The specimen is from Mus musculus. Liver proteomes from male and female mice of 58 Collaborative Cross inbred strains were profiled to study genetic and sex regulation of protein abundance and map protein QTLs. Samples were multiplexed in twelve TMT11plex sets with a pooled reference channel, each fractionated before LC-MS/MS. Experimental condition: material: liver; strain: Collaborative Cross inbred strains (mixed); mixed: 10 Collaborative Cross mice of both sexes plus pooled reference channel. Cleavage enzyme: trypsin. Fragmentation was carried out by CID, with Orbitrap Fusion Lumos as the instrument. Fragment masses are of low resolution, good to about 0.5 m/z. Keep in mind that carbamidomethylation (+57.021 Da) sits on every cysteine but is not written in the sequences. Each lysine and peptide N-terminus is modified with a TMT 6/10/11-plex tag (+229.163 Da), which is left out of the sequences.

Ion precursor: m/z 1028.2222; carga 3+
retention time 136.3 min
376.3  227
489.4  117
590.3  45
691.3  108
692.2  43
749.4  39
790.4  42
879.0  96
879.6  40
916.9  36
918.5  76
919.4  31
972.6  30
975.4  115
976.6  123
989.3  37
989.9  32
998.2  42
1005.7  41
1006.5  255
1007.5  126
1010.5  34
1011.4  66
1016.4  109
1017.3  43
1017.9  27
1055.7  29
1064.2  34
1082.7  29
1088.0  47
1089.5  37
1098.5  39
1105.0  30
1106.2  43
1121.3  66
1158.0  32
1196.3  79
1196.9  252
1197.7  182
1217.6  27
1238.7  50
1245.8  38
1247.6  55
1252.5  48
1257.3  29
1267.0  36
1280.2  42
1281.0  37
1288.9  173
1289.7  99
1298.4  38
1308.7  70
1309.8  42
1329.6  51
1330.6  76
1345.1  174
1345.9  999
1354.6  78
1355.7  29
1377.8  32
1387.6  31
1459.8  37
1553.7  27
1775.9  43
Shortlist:
1) M(ox)CLAADVPLIESGTAGYLGQVTTIK	90%
Formula: C130[13C]8H230N30[15N]2O42S2; Monoisotopic mass: 3081.6496 Da; Error: -1.6 ppm; Protein's organism: Mus musculus; Measured neutral mass: 3081.645 Da
Interpreted peaks: y1 (376.3); y2 (489.4); y3 (590.3); y4 (691.3); y5 (790.4); y6 (918.5); y7 (975.4); y10 (1308.7); b7 (1006.5); b10 (1329.6); b21++ (1196.9); b15-H2O++ (879.0); b23-H2O++ (1288.9); y4 13C (692.2); y6 13C (919.4); b7 13C (1007.5); y10 13C (1309.8)